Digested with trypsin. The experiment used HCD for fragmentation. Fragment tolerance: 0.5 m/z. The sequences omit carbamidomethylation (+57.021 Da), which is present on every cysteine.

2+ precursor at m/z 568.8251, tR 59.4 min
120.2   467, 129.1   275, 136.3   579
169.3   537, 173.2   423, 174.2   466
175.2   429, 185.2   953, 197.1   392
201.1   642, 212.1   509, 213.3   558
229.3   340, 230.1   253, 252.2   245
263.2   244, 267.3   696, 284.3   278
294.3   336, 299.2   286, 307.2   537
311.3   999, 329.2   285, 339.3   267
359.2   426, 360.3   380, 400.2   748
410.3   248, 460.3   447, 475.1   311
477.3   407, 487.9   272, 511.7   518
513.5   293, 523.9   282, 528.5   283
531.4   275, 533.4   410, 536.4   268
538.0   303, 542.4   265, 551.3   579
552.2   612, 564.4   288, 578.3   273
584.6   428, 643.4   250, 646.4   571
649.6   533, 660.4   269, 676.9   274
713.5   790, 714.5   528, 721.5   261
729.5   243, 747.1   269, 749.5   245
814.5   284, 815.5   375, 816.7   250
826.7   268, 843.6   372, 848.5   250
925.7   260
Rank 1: NPVLEALPAGR 0.99
Formula: C50H85N15O15
Calculated monoisotopic mass: 1135.6350 Da
Precursor error: +0.6 ppm
Cleavages seen: 6 of 10
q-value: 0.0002
Source protein: RNA methyltransferase, TrmH family (DR_0748, Q9RWC1)
Residues: 7-17
Residues the ladder does not order: N1-P2, P8-R11
What each peak is: b2 (212.1) | b3 (311.3) | y4 (400.2) | y5 (513.5) | b5-NH3 (536.4) | y6 (584.6) | y7 (713.5) | y8 (826.7) | y9 (925.7)